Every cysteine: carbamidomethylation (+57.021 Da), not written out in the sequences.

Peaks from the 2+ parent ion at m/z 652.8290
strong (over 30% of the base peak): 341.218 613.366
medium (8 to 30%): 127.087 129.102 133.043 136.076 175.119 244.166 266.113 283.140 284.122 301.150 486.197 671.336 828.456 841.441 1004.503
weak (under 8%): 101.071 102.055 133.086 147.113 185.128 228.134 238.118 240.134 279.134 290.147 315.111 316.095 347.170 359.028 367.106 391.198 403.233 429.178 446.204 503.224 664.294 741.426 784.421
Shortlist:
1. EK(carb)YGINTDPPK - 85%
2. (carb)-EKYGINTDPPK - 5%
Mods: carbamylation on K2
Monoisotopic mass: 1303.6408 Da
Precursor mass error: +2.0 ppm
Bond coverage: 7 of 10
Measured neutral mass: 1303.643 Da
Residues whose order the peaks leave open: E1-K2, N6-D8
Annotation for the first candidate: 341.218 is y3 | 1004.503 is y9 | 136.076 is imm(Y) | 841.441 is y8 | 671.336 is y6 | 283.140 is b2-H2O | 244.166 is y2 | 284.122 is b2-NH3 | 129.102 is y1-H2O | 301.150 is b2 | 147.113 is y1 | 228.134 is internal IN | 503.224 is b4-H2O | 784.421 is y7 | 102.055 is a1 | 446.204 is b3-H2O

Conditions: The origin of the sample is Homo sapiens. The digestion used trypsin. The spectra come from Q Exactive HF, and fragmentation was by HCD.